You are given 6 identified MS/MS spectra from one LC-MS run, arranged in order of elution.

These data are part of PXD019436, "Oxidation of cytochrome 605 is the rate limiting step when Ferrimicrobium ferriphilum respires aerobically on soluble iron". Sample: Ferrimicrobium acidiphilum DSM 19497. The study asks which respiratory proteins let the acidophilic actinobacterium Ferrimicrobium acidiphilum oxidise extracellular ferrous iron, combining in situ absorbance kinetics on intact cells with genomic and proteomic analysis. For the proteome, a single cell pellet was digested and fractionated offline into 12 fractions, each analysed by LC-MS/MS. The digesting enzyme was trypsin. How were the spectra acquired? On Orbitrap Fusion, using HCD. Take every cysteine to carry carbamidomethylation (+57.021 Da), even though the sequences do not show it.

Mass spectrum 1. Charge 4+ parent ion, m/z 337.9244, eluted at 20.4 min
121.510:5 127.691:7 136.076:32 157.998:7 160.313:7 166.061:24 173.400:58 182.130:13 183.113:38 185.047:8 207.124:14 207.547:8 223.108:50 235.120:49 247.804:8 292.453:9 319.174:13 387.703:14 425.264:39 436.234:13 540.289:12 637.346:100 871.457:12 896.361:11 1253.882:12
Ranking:
* QVSYPHPDHLR, 0.99
Modified residues: none; Precursor mass error: +0.1 ppm; Intensity explained: 53%; Source protein: Mycothiol S-conjugate amidase (mca1, A0A0D8FYB5); Measured neutral mass: 1347.668 Da
Fragment ions:
imm Y	136.076
internal-PH-CO	207.124
internal-PH	235.120
y(5)^2+	319.174
y(6)^2+	387.703
y(3)	425.264
y(7)^2+	436.234
y(4)	540.289
y(5)	637.346
y(7)	871.457

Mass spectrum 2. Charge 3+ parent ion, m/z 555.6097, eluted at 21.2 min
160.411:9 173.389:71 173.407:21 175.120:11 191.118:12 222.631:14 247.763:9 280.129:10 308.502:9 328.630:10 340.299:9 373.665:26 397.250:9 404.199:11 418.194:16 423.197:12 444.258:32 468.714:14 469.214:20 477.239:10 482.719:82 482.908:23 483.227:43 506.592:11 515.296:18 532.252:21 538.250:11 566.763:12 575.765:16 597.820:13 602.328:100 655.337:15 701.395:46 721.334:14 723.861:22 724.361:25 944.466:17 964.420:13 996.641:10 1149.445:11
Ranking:
* FAHDLHNEVSAPTAR, 0.99
Modified residues: none; Precursor mass error: +0.4 ppm; Intensity explained: 61%; Source protein: Thymidylate synthase ThyX (thyX, A0A0D8FYU4); Measured neutral mass: 1663.807 Da
Fragment ions:
y(1)	175.120
a(2)	191.118
y(4)^2+	222.631
b(7)^2+	418.194
y(4)	444.258
b(8)^2+	482.719
y(13)^3+	482.908
y(5)	515.296
b(9)^2+	532.252
b(10)-H2O^2+	566.763
b(10)^2+	575.765
y(11)^2+	597.820
y(6)	602.328
y(12)^2+	655.337
y(7)	701.395
b(6)	721.334
y(13)^2+	723.861
y(13)^2+ isotope	724.361
y(9)	944.466
b(8)	964.420

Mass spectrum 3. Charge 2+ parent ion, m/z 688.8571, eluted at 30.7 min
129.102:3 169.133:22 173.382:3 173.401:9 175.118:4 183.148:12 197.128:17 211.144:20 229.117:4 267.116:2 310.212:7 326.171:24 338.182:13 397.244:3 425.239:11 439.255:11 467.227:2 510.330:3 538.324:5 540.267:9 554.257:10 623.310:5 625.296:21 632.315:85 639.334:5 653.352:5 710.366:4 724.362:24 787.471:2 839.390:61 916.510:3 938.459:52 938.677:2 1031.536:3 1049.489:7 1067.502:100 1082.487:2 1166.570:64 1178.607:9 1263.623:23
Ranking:
* IPVEVDVASEYR, 0.99
Modified residues: none; Precursor mass error: +0.9 ppm; Intensity explained: 93%; Source protein: Glutamine--fructose-6-phosphate aminotransferase [isomerizing] (glmS, A0A0D8FXR3); Measured neutral mass: 1375.700 Da
Fragment ions:
internal-PV-CO	169.133
y(1)	175.118
a(2)	183.148
internal-PV	197.128
b(2)	211.144
internal-VE	229.117
b(3)	310.212
internal-PVE	326.171
y(2)	338.182
internal-PVEV	425.239
b(4)	439.255
y(3)	467.227
a(5)	510.330
b(5)	538.324
internal-PVEVD	540.267
y(4)	554.257
y(11)-H2O^2+	623.310
y(5)	625.296
y(11)^2+	632.315
internal-PVEVDV	639.334
b(6)	653.352
y(6)	724.362
y(7)	839.390
y(8)	938.459
y(9)-H2O	1049.489
y(9)	1067.502
y(10)	1166.570
y(11)	1263.623
Probable co-eluting peptide: AKFDETVELAVR, charge 2, m/z 689.37; its peaks: y(7) 787.471, y(8) 916.510, y(9) 1031.536, y(10) 1178.607

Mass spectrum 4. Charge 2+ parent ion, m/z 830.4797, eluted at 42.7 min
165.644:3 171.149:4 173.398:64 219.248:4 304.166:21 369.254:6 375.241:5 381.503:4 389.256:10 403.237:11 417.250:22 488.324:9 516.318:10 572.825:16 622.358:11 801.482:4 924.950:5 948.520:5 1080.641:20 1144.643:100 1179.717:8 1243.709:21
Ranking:
* FGVIVPVM(ox)ALAGSLAAK, 0.90
Modified residues: oxidation on M8; Precursor mass error: +1.1 ppm; Intensity explained: 71%; Source protein: Potassium-transporting ATPase potassium-binding subunit (kdpA2, A0A0D8FVZ9); Measured neutral mass: 1658.945 Da
Fragment ions:
b(3)	304.166
a(4)	389.256
b(4)	417.250
a(5)	488.324
b(5)	516.318
y(12)^2+	572.825
y(13)^2+	622.358
y(9)	801.482
y(10)	948.520
y(12)-CH4SO	1080.641
y(12)	1144.643
y(13)-CH4SO	1179.717
y(13)	1243.709

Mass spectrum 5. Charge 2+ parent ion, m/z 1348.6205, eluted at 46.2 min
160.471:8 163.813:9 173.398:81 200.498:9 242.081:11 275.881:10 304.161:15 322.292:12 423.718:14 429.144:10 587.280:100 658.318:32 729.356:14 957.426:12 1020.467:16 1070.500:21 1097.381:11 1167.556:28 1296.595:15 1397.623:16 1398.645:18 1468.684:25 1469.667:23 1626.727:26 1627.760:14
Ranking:
* DIDQLQEDLSAATEFYQAAPADER, 0.90
Modified residues: none; Precursor mass error: +0.6 ppm; Intensity explained: 58%; Source protein: Peptide chain release factor 1 (prfA, A0A0D8FWB2); Measured neutral mass: 2695.226 Da
Fragment ions:
y(2)	304.161
y(5)	587.280
y(6)	658.318
y(7)	729.356
b(8)	957.426
y(9)	1020.467
b(9)	1070.500
y(10)	1167.556
y(11)	1296.595
y(12)	1397.623
y(13)	1468.684
y(15)	1626.727

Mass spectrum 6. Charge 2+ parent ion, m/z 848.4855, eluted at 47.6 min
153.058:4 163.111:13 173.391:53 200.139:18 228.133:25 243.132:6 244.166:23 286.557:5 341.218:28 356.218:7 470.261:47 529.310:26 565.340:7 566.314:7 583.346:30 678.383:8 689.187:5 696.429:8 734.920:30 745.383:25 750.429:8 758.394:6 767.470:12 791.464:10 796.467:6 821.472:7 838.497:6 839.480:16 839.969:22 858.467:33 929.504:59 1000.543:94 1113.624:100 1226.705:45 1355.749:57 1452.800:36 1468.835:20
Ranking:
* NLLEILAALTDREPK, 0.99
Modified residues: none; Precursor mass error: -0.1 ppm; Intensity explained: 89%; Source protein: Tryptophan--tRNA ligase (trpS, A0A0D8FX80); Measured neutral mass: 1694.956 Da
Fragment ions:
a(2)	200.139
b(2)	228.133
internal-LE	243.132
y(2)	244.166
b(3)	341.218
internal-LLE	356.218
b(4)	470.261
y(4)	529.310
b(5)-H2O	565.340
b(5)-NH3	566.314
b(5)	583.346
y(12)^2+	678.383
b(6)	696.429
y(13)^2+	734.920
y(6)	745.383
b(7)	767.470
y(14)^2+	791.464
b(8)-NH3	821.472
b(8)	838.497
precursor-H2O^2+	839.480
precursor-NH3^2+	839.969
y(7)	858.467
y(8)	929.504
y(9)	1000.543
y(10)	1113.624
y(11)	1226.705
y(12)	1355.749
b(13)	1452.800
y(13)	1468.835